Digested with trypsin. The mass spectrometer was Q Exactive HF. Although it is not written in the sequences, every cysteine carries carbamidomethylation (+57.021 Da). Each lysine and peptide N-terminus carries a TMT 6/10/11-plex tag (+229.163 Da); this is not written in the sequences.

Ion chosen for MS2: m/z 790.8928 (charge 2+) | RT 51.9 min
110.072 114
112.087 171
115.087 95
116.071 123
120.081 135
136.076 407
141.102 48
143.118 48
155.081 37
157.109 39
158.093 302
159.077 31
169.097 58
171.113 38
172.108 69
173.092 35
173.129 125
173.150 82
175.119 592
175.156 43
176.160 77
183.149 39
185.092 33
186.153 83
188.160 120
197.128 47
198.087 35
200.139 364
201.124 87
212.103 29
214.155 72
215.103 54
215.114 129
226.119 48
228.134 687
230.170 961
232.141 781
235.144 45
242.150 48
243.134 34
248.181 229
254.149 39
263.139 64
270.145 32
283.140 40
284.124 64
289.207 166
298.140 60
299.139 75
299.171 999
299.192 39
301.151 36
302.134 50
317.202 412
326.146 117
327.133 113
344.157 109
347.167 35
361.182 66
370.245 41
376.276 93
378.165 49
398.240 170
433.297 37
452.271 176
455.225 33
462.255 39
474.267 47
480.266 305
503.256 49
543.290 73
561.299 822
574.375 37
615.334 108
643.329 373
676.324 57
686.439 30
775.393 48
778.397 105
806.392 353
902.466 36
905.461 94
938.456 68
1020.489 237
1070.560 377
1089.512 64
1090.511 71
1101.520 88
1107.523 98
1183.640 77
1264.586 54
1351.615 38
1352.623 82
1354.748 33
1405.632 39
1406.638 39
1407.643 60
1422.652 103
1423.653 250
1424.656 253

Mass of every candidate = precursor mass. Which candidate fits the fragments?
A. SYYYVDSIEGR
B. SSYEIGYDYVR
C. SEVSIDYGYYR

Option A. Matched b and y fragment ions: 17 for A, 3 for B and 3 for C.

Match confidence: 0.99
Fragment ions: 112.087 R-17 immonium; 136.076 Y immonium; 157.109 y1-18; 158.093 y1-17; 173.129 int(SI-28); 175.119 y1; 201.124 int(SI); 215.103 int(VD); 215.114 y2-17; 230.170 cleaved tag; 232.141 y2; 235.144 int(YV-28); 243.134 int(IE); 263.139 int(YV); 284.124 int(VDS-18); 289.207 a1; 299.139 int(YY-28); 302.134 int(VDS); 317.202 b1; 327.133 int(YY); 344.157 y3-17; 361.182 y3; 378.165 int(YVD); 452.271 a2; 462.255 b2-18; 474.267 y4; 480.266 b2; 543.290 y5-18; 561.299 y5; 615.334 a3; 643.329 b3; 676.324 y6; 775.393 y7; 778.397 a4; 806.392 b4; 905.461 b5; 938.456 y8; 1020.489 b6; 1089.512 b7-18; 1090.511 b7-18 13C; 1101.520 y9; 1107.523 b7; 1264.586 y10